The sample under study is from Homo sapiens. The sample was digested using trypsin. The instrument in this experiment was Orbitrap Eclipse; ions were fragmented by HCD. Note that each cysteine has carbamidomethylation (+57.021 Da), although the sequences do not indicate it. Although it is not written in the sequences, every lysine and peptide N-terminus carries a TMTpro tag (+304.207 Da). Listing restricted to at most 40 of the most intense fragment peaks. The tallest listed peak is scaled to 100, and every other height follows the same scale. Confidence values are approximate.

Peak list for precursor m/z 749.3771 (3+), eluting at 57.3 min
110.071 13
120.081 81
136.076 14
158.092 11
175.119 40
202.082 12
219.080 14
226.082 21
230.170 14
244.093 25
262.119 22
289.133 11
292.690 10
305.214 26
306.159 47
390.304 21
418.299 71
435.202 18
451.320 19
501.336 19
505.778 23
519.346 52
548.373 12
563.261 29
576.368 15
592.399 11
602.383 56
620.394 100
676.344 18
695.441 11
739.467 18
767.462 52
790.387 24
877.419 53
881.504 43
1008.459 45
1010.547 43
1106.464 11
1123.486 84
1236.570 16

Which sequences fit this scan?
1) LTTFNEIDMSNIQEMR, 0.99

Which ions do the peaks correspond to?
120.081 → immonium F
158.092 → y1-NH3
175.119 → y1
202.082 → internal-SN
219.080 → internal-MS
226.082 → internal-NE-H2O
244.093 → internal-NE
262.119 → internal-FN
289.133 → y2-NH3
305.214 → whole tag
306.159 → y2
390.304 → a1
418.299 → b1
435.202 → y3
501.336 → b2-H2O
519.346 → b2
563.261 → y4
592.399 → a3
602.383 → b3-H2O
620.394 → b3
676.344 → y5
739.467 → a4
767.462 → b4
790.387 → y6
877.419 → y7
881.504 → b5
1008.459 → y8
1010.547 → b6
1106.464 → y9-NH3
1123.486 → y9
1236.570 → y10

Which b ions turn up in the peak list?
b1, b2, b3, b4, b5 and b6.